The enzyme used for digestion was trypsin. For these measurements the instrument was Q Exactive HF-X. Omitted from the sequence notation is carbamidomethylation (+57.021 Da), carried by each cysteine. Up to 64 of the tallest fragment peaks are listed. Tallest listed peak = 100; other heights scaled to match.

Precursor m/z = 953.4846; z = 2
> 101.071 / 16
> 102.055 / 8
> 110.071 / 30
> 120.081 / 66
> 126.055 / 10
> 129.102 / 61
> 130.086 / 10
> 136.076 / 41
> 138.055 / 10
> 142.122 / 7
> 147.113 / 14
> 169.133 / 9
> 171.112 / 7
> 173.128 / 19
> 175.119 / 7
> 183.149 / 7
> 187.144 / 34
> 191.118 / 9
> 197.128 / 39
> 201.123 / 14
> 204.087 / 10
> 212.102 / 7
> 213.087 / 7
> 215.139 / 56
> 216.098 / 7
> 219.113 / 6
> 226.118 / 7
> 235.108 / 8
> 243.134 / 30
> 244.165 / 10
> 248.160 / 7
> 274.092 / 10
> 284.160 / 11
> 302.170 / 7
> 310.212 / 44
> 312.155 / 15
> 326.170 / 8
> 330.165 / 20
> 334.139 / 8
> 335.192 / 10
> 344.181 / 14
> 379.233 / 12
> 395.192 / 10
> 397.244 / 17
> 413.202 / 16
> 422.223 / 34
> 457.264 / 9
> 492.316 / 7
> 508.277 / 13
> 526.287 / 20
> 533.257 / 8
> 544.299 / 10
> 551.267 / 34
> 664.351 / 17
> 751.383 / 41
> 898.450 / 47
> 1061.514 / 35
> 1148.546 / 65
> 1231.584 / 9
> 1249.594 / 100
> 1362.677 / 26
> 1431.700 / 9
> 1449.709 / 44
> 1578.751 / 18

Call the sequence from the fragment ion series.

The precursor has m/z 953.4846 and charge 2+, which gives a neutral mass of 1904.955 Da.

y ladder from the C-terminus, baseline water + proton = 19.018:
y1 147.113: +128.095 = K
y2 248.160: +101.047 = T
y3 335.192: +87.032 = S
y4 422.223: +87.031 = S
y5 551.267: +129.044 = E
y6 664.351: +113.084 = L/I
y7 751.383: +87.032 = S
y8 898.450: +147.067 = F
y9 1061.514: +163.064 = Y
y10 1148.546: +87.032 = S
y11 1249.594: +101.048 = T
y12 1362.677: +113.083 = L/I
y13 1449.709: +87.032 = S
y14 1578.751: +129.042 = E
How far from the last y ion to MH+? 327.21 = an open gap

From a start of one proton (1.007), the b ions read from the N-terminal end:
b2 215.139: +214.132 = a mass that would fit L/I + T
b4 457.264: +242.125 = a mass that would fit E + L/I, or K + N
b5 544.299: +87.035 = S

Joining the ladders at b 215.139 and y 1578.751: 113.08 = L/I

These singly charged ions give only part of the sequence: [214.132 Da]LESLTSYFSLESSTK. Read L as L or I.

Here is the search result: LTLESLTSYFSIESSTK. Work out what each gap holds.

214.132 = LT (calculated 214.132)
Whole peptide: calculated 1904.962 Da, measured 1904.955.

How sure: 0.99
Annotation: 147.113 y_1 | 248.160 y_2 | 335.192 y_3 | 422.223 y_4 | 551.267 y_5 | 664.351 y_6 | 751.383 y_7 | 898.450 y_8 | 1061.514 y_9 | 1148.546 y_10 | 1249.594 y_11 | 1362.677 y_12 | 1449.709 y_13 | 1578.751 y_14 | 215.139 b_2 | 457.264 b_4 | 544.299 b_5 | 129.102 y_1-H2O | 130.086 y_1-NH3 | 533.257 y_5-H2O | 1231.584 y_11-H2O | 1431.700 y_13-H2O | 197.128 b_2-H2O | 310.212 b_3-H2O | 526.287 b_5-H2O | 187.144 a_2 | 173.128 internal SL-CO | 201.123 internal SL | 235.108 internal FS | 243.134 internal LE | 284.160 internal SLT-H2O | 302.170 internal SLT | 312.155 internal LES-H2O | 326.170 internal TLE-H2O | 330.165 internal LES | 344.181 internal TLE | 102.055 imm(E) | 120.081 imm(F) | 136.076 imm(Y)